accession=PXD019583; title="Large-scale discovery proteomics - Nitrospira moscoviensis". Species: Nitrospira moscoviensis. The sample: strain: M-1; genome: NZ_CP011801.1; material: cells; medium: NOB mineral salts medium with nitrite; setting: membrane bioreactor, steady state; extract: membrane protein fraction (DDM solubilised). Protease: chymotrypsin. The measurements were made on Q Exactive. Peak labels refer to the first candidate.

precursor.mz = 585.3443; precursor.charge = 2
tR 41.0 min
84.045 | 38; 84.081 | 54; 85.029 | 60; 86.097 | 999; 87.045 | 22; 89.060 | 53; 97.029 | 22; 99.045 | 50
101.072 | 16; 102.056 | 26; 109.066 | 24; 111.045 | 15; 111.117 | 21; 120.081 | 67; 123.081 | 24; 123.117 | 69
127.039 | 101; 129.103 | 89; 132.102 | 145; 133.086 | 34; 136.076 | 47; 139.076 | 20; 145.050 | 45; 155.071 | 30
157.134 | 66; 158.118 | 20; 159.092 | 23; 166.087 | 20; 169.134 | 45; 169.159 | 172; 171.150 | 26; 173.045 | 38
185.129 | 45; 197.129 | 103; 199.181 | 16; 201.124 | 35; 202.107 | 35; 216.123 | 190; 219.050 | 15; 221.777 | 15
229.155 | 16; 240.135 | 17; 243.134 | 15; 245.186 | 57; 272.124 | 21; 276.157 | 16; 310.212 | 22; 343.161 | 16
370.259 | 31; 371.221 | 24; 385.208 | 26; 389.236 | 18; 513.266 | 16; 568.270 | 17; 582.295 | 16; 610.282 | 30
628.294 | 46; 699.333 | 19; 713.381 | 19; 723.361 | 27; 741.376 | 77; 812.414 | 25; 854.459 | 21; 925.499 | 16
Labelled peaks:
| m/z | ion |
|---|---|
| 86.097 | L/I immonium |
| 132.102 | y1 |
| 129.103 | a1 |
| 741.376 | b6 |
| 157.134 | internal IA-CO |
| 245.186 | y2 |
| 84.081 | K-NH3 immonium |
| 628.294 | b5 |
| 185.129 | internal IA |
| 84.045 | Q-NH3 immonium |
| 610.282 | b5-H2O |
| 723.361 | b6-H2O |
| 385.208 | b3 |
| 272.124 | b2 |
| 854.459 | b7 |
| 713.381 | a6 |
| 101.072 | Q immonium |
| 513.266 | b4 |
| 925.499 | b8 |
Proposed sequence: [+27.9949]-KDLQDIIAIL, about even, 55%; else K[+27.9949]DLQDIIAIL, less likely, 20%; else none of these, less likely, 25%